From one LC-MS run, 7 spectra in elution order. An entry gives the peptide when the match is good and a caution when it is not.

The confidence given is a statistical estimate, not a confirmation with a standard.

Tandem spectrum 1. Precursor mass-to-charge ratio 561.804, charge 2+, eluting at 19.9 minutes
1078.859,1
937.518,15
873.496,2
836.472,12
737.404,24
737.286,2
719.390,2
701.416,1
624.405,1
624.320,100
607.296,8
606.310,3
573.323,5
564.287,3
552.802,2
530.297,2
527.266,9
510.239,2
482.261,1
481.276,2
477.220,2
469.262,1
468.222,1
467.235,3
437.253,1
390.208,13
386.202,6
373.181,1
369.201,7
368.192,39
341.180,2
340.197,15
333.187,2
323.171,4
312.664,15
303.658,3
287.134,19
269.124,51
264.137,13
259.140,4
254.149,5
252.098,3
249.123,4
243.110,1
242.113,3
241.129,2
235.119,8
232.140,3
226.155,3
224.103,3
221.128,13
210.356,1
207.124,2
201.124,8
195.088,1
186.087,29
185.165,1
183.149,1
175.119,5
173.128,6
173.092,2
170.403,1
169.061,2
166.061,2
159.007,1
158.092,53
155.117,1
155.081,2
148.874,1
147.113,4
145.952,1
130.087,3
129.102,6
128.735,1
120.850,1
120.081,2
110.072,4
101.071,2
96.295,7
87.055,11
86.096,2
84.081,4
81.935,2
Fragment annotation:
y1 +R: 175.12
y2 +G: 232.14
y3 +T: 333.19
y4 +G: 390.21
y5 +H: 527.27
y5++: 264.14
y6 +P: 624.32
y6++: 312.66
y7 +L: 737.40
y8 +V: 836.47
y9 +T: 937.52
y9++: 469.26
b2 +[Carbamidomethyl]-GA: 186.09
b3 +T: 287.13
b4 +V: 386.20
y4-NH3: 373.18
y5-NH3: 510.24
y6-H2O: 606.31
y6-NH3: 607.30
y6-H2O++: 303.66
y7-H2O: 719.39
b3-H2O: 269.12
b4-H2O: 368.19
b5-H2O: 481.28
a1: 87.06
a2: 158.09
a3: 259.14
precursor-H2O++: 552.80
int AT-H2O: 155.08
int AT: 173.09
int TV-CO: 173.13
int HG: 195.09
int TV: 201.12
int PH-CO: 207.12
int PH: 235.12
immonium L/I: 86.10
immonium H: 110.07
First choice: [Carbamidomethyl]-GATVLPHGTGR (leaning)
Precursor neutral mass: 1121.593 Da

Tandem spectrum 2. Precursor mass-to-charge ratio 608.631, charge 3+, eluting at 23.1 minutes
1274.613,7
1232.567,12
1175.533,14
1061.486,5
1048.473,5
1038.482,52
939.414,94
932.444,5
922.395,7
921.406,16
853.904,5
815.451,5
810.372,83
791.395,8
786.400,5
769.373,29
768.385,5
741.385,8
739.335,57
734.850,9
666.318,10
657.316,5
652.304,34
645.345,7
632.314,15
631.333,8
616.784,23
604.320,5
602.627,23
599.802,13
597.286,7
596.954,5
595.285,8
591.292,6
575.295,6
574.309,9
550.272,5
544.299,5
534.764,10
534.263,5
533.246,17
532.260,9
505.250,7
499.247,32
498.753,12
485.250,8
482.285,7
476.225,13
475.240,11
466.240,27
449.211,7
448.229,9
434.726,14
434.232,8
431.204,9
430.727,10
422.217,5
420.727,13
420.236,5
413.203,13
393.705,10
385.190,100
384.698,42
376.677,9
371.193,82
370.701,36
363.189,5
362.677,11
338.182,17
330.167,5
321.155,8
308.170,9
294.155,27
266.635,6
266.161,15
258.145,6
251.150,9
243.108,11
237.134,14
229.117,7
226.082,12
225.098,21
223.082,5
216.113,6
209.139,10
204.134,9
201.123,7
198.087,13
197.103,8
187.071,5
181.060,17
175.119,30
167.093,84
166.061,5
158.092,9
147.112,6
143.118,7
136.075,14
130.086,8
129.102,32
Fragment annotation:
y1 +R: 175.12
y2 +Y: 338.18
y3 +Q: 466.24
y4 +E: 595.29
y5 +G: 652.30
y6 +S: 739.34
y7 +A: 810.37
y8 +E: 939.41
y9 +V: 1038.48
y10 +H[Carbamidomethyl]: 1232.57
y10++: 616.78
y11++ +V: 666.32
y12++ +H: 734.85
y13++ +L: 791.40
b2 +QN: 243.11
b6: 786.40
b6++: 393.71
y1-NH3: 158.09
y2-NH3: 321.16
y3-H2O: 448.23
y3-NH3: 449.21
y8-H2O: 921.41
y8-NH3: 922.40
y11-H2O++: 657.32
b2-H2O: 225.10
b2-NH3: 226.08
b4-H2O: 475.24
b4-NH3: 476.23
b5-H2O: 574.31
b5-NH3: 575.30
b6-H2O: 768.39
b6-NH3: 769.37
b6-H2O++: 384.70
b6-NH3++: 385.19
b7-H2O++: 434.23
b7-NH3++: 434.73
b8-H2O++: 498.75
b8-NH3++: 499.25
b9-NH3++: 534.76
precursor-H2O+++: 602.63
int GE: 187.07
int VE-CO: 201.12
int HV-CO: 209.14
int VE: 229.12
int HV: 237.13
int LH: 251.15
int VH[Carbamidomethyl]-CO: 266.16
int VH[Carbamidomethyl]: 294.16
int LHVH[Carbamidomethyl]: 544.30
immonium Y: 136.08
First choice: QNLHVH[Carbamidomethyl]VEASGEQYR (tentative) / QNLH[Carbamidomethyl]VHVEASGEQYR (doubtful)
Positional isomers that this scan does not fully resolve.
Precursor neutral mass: 1822.871 Da

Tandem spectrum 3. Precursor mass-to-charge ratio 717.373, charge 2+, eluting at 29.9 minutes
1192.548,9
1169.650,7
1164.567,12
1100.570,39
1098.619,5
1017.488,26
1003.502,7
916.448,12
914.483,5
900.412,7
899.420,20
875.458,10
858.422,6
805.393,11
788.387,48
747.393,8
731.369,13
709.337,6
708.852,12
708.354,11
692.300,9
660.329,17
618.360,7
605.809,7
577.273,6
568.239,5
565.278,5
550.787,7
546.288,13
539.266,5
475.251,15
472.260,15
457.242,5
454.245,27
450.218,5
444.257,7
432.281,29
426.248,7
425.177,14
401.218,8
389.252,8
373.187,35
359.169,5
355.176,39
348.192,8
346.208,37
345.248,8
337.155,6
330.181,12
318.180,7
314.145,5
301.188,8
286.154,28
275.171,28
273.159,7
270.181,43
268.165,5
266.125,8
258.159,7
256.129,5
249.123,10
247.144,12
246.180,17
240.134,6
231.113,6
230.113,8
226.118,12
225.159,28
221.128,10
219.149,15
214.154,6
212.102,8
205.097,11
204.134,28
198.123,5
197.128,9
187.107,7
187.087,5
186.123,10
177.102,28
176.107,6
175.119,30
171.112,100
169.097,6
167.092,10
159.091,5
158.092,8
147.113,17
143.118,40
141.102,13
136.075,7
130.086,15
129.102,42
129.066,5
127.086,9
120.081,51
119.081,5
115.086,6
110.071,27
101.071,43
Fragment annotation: -
First choice: none found
Precursor neutral mass: 1432.731 Da

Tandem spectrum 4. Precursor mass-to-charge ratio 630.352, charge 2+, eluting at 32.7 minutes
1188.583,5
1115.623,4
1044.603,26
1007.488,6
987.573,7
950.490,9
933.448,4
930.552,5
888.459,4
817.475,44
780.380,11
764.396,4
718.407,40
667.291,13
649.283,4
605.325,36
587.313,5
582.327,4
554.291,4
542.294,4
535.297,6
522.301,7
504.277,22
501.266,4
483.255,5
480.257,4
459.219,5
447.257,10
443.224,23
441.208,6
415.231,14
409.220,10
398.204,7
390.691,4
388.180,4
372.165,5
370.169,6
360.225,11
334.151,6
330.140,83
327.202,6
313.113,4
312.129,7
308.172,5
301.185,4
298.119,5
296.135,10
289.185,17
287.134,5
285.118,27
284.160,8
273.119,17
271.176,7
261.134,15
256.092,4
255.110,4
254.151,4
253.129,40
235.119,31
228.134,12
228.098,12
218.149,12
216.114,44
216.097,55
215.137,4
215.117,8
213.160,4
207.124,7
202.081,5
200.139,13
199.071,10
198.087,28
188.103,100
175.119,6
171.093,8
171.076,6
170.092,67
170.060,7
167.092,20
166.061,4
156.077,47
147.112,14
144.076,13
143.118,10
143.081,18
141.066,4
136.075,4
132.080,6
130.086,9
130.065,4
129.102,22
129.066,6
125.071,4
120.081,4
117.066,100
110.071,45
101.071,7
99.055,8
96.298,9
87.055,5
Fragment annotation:
y1 +K: 147.11
y2 +A: 218.15
y3 +A: 289.19
y4 +A: 360.23
y5 +S: 447.26
y6 +G: 504.28
y7 +T: 605.33
y8 +L: 718.41
y9 +V: 817.48
y10 +I: 930.55
y11 +G: 987.57
y12 +G: 1044.60
b2 +[Carbamidomethyl]-SA: 216.10
b3 +G: 273.12
b4 +G: 330.14
b5 +I: 443.22
b6 +V: 542.29
y1-H2O: 129.10
y1-NH3: 130.09
y2-H2O: 200.14
y3-H2O: 271.18
y7-H2O: 587.31
b2-H2O: 198.09
b3-H2O: 255.11
b4-H2O: 312.13
a1: 117.07
a2: 188.10
a5: 415.23
int AG-CO: 101.07
int AG: 129.07
int AA: 143.08
int IV: 213.16
int LT: 215.14
int GGI: 228.13
int GSAA: 287.13
int GGIV: 327.20
First choice: [Carbamidomethyl]-SAGGIVLTGSAAAK (leaning)
Precursor neutral mass: 1258.689 Da

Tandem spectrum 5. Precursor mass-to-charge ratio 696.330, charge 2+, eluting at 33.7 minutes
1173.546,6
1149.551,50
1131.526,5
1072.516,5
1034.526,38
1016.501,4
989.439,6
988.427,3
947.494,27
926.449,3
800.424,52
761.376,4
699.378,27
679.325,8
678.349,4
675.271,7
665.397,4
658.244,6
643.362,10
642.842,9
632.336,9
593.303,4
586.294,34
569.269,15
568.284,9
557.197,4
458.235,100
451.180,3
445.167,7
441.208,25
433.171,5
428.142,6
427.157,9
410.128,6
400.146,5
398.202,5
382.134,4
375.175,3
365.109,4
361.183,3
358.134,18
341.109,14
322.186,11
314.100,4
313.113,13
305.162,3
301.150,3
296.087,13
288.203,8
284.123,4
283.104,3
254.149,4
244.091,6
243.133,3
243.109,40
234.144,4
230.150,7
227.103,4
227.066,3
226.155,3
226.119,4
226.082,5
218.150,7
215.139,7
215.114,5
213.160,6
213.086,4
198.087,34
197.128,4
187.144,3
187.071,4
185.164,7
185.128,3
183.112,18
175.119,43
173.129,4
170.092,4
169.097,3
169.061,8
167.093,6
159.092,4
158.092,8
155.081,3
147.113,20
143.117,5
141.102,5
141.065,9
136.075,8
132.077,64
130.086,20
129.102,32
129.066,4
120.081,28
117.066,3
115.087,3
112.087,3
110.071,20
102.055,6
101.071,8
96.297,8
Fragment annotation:
y1 +R: 175.12
y3 +GE: 361.18
y4 +P: 458.24
y5 +Q: 586.29
y6 +I: 699.38
y7 +T: 800.42
y8 +F: 947.49
y9 +S: 1034.53
y10 +D: 1149.55
b2 +[Carbamidomethyl]-GQ: 243.11
b3 +D: 358.13
b4 +S: 445.17
y1-NH3: 158.09
y4-NH3: 441.21
y5-H2O: 568.28
y5-NH3: 569.27
b2-NH3: 226.08
b3-NH3: 341.11
b4-H2O: 427.16
b4-NH3: 428.14
b6-H2O: 675.27
a2: 215.11
int PG: 155.08
int GE-H2O: 169.06
int GE: 187.07
int TI-CO: 187.14
int TI-H2O: 197.13
int TI: 215.14
int QP: 226.12
int QD: 244.09
int PGE: 284.12
int DSFT: 451.18
immonium Q: 101.07
immonium E: 102.06
immonium R-NH3: 112.09
immonium F: 120.08
First choice: [Carbamidomethyl]-GQDSFTIQPGER (tentative)
Precursor neutral mass: 1390.645 Da

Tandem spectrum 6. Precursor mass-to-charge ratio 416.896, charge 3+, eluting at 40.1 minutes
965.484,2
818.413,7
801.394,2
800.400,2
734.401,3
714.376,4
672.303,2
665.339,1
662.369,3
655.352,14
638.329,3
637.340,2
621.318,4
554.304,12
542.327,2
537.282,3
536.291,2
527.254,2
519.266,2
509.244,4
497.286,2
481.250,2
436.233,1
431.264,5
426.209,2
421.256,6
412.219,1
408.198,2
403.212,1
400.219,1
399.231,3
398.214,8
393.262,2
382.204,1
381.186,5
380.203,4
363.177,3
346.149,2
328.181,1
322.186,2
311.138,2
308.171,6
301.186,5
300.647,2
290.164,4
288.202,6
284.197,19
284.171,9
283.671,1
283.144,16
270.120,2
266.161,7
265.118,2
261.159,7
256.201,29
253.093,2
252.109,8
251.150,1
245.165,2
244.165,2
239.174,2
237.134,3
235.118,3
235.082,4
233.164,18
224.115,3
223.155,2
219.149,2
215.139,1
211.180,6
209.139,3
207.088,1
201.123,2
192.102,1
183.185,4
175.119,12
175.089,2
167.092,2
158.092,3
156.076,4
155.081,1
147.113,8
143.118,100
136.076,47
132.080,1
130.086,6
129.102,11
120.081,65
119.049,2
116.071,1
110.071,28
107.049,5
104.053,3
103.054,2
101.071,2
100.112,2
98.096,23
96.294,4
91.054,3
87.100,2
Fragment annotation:
y1 +K: 147.11
y2 +H: 284.17
y3 +N: 398.21
y4 +V: 497.29
y5 +G: 554.30
y6 +T: 655.35
y6++: 328.18
y7 +Y: 818.41
y8 +F: 965.48
b2 +[Carbamidomethyl]-IL: 284.20
b3 +F: 431.26
y1-H2O: 129.10
y1-NH3: 130.09
y2-H2O: 266.16
y3-H2O: 380.20
y3-NH3: 381.19
y5-NH3: 537.28
y6-H2O: 637.34
y6-NH3: 638.33
y7-H2O: 800.40
y7-NH3: 801.39
a1: 143.12
a2: 256.20
int NH-CO: 224.12
int LF-CO: 233.16
int NH: 252.11
int LF: 261.16
int YT: 265.12
int FY-CO: 283.14
int FY: 311.14
int GVNH: 408.20
immonium H: 110.07
immonium F: 120.08
immonium Y: 136.08
First choice: [Carbamidomethyl]-ILFYTGVNHK (leaning)
Precursor neutral mass: 1247.666 Da

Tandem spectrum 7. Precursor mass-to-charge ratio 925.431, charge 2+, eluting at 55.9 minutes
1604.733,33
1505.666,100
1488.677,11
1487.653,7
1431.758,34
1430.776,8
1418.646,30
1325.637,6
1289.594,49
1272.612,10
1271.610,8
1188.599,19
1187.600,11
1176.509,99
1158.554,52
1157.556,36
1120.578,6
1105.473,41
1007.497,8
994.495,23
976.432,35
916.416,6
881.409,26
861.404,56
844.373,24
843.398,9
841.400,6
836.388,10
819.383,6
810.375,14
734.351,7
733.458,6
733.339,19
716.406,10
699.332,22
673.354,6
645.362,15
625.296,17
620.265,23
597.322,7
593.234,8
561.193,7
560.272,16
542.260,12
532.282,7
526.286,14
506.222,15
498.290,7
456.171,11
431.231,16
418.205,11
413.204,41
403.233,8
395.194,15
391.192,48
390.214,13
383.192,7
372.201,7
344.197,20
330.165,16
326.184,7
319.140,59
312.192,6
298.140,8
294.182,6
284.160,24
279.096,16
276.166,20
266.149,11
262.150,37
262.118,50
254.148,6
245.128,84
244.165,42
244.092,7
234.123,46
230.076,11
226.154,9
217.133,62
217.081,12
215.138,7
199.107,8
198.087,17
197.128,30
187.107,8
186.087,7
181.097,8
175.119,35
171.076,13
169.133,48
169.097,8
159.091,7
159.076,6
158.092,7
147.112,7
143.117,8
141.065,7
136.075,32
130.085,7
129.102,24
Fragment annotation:
y1 +R: 175.12
y2 +S: 262.15
y3 +E: 391.19
y4 +D: 506.22
y5 +N: 620.27
y6 +L: 733.34
y7 +Q: 861.40
y8 +D: 976.43
y9 +E: 1105.47
y10 +A: 1176.51
y11 +L: 1289.59
y12 +E: 1418.65
y13 +S: 1505.67
y14 +V: 1604.73
b2 +FP: 245.13
b3 +V: 344.20
b4 +S: 431.23
b5 +E: 560.27
b6 +L: 673.35
y1-NH3: 158.09
y7-H2O: 843.40
y7-NH3: 844.37
y13-H2O: 1487.65
b3-H2O: 326.18
b5-H2O: 542.26
b12-H2O: 1325.64
a2: 217.13
a4: 403.23
a6: 645.36
precursor-NH3++: 916.42
int VS-H2O: 169.10
int PV-CO: 169.13
int VS: 187.11
int PV: 197.13
int SE: 217.08
int ND: 230.08
int DQ: 244.09
int PVS-H2O: 266.15
int PVS: 284.16
int SEL: 330.17
int PVSE: 413.20
int PVSEL: 526.29
int PVSELA: 597.32
First choice: FPVSELAEDQLNDESR picked at isotope +1 (fairly confident)
Modified residues: none
Chemical formula: C78H121N21O31
Theoretical neutral mass: 1847.8537 Da
Matched intensity: 57%
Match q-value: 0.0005
Precursor neutral mass: 1848.847 Da (M+1 peak)
Order taken from the database: F1-P2

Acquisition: The sample was prepared from Escherichia coli. Digested with trypsin. Spectra were acquired by HCD fragmentation; the instrument was Q Exactive.